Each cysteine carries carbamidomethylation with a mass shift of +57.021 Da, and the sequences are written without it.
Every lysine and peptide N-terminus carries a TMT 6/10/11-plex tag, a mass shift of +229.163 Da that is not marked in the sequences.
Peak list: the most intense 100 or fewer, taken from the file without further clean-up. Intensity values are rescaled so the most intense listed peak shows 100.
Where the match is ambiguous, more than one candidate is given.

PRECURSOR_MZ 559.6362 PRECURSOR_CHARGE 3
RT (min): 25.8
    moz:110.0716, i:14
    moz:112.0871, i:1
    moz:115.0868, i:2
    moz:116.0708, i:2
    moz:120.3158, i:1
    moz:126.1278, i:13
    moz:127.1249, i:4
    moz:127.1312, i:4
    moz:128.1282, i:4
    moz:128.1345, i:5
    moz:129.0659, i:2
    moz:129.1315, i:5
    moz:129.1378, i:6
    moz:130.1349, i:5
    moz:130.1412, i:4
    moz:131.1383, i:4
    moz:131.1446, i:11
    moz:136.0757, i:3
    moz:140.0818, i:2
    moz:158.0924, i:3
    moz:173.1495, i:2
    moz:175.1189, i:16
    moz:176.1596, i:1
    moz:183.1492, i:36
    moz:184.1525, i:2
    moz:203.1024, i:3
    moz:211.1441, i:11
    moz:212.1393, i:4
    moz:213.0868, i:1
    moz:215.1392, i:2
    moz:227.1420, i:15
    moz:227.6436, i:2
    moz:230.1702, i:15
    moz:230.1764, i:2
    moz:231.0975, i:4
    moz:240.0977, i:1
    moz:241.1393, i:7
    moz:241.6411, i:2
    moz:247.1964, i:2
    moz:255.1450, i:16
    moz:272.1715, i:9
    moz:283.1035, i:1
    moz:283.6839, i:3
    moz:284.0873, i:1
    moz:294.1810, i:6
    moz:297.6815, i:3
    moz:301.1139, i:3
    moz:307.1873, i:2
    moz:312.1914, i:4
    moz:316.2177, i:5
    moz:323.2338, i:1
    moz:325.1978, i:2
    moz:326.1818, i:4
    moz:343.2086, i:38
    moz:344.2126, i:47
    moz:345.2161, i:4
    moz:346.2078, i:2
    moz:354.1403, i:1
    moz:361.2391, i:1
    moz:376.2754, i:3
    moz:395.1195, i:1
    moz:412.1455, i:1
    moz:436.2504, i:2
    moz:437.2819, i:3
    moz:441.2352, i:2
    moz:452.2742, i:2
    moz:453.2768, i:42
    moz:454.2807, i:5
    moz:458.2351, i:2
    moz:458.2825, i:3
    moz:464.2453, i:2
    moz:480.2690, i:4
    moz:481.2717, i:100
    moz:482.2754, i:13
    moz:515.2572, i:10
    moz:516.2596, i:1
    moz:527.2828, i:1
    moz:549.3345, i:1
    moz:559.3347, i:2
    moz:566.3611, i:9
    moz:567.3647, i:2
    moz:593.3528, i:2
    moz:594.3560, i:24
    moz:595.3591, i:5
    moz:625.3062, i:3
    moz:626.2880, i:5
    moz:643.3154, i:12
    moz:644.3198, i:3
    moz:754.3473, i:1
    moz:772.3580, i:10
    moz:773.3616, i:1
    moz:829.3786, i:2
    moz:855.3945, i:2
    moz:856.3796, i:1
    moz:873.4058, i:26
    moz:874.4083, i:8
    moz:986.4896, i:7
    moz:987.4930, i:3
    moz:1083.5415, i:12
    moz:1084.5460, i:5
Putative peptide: NHIPITEQGDAPR - 0.99
Modified residues: only the fixed ones
Calculated mass: 1675.8845 Da
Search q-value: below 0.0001
From protein: Gem-associated protein 6 (GEMIN6, Q8WXD5)
Protein positions: 113-125
Measured neutral mass: 1675.887 Da
What each peak is: 481.2717 b(2), 344.2126 b(1), 453.2768 b(6)++, 343.2086 y(3), 183.1492 IP-CO internal, 873.4058 y(8), 594.3560 b(3), 175.1189 y(1), 255.1450 y(2)-NH3, 230.1702 tag ion, 110.0716 imm. H, 126.1278 tag reporter, 482.2754 b(2) M+1, 1083.5415 y(10), 643.3154 y(6), 131.1446 tag reporter, 211.1441 IP internal, 515.2572 y(5), 772.3580 y(7), 272.1715 y(2), 566.3611 a(3), 874.4083 y(8) M+1, 241.1393 b(2)++, 986.4896 y(9), 294.1810 PIT-H2O internal, 129.1378 tag reporter, 1084.5460 y(10) M+1, 316.2177 a(1), 129.1315 tag reporter, 128.1345 tag reporter, 130.1349 tag reporter, 626.2880 y(6)-NH3, 595.3591 b(3) M+1, 131.1383 tag reporter, 127.1312 tag reporter, 345.2161 b(1) M+1, 130.1412 tag reporter, 128.1282 tag reporter, 127.1249 tag reporter, 312.1914 PIT internal, 326.1818 y(3)-NH3, 231.0975 TE internal, 297.6815 b(3)++, 158.0924 y(1)-NH3, 203.1024 TE-CO internal, 987.4930 y(9) M+1, 301.1139 QGD internal, 644.3198 y(6) M+1, 625.3062 y(6)-H2O, 346.2078 b(4)++, 464.2453 b(2)-NH3, 184.1525 IP-CO internal M+1, 215.1392 IT internal, 441.2352 PITE internal, 458.2351 y(4), 241.6411 b(2)++ M+1, 325.1978 y(3)-H2O, 567.3647 a(3) M+1, 855.3945 y(8)-H2O, 856.3796 y(8)-NH3, 112.0871 imm. R-NH3, 773.3616 y(7) M+1, 213.0868 TE-H2O internal, 516.2596 y(5) M+1, 754.3473 y(7)-H2O

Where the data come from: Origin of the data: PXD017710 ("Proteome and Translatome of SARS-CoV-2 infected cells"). Biological source: Homo sapiens. Digested with trypsin. Spectra from Q Exactive HF, fragmentation method HCD.